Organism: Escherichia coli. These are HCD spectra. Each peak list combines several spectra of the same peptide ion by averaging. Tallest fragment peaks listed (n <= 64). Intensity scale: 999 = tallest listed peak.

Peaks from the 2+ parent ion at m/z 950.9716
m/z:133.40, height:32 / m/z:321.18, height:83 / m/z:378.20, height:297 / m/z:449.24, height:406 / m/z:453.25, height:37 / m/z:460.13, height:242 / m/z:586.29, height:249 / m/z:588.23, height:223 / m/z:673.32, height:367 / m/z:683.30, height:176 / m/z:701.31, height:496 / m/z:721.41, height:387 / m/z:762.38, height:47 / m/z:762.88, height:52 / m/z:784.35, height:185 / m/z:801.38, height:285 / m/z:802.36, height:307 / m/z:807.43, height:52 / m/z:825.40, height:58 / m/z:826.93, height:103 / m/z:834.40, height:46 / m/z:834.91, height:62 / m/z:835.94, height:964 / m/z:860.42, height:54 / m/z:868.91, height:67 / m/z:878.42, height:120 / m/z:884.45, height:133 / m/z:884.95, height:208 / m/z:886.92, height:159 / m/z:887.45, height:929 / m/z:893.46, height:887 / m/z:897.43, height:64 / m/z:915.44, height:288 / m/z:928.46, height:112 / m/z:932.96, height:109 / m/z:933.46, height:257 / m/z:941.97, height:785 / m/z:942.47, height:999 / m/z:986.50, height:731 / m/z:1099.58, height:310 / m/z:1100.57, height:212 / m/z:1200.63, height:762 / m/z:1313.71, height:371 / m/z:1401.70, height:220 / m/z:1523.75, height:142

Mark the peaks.
ion	m/z
y3 +SSK	321.18
y4 +G	378.20
y5 +A	449.24
y6 +H	586.29
y7 +S	673.32
y17++	893.46
b8	801.38
b10 +IK[Carboxymethyl]	1100.57
b14	1523.75
b14++	762.38
b16++ +GS	834.40
y17-H2O++	884.45
y17-NH3++	884.95
b7-NH3	683.30
b8-NH3	784.35
b9-NH3	897.43
b16-H2O++	825.40
b17-H2O++	868.91
parent-H2O++	941.97
parent-NH3++	942.47
b14++ M+1	762.88
b16++ M+1	834.91

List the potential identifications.
1. DNGGDKLTIK[Carboxymethyl]QSHAGSSK: 99%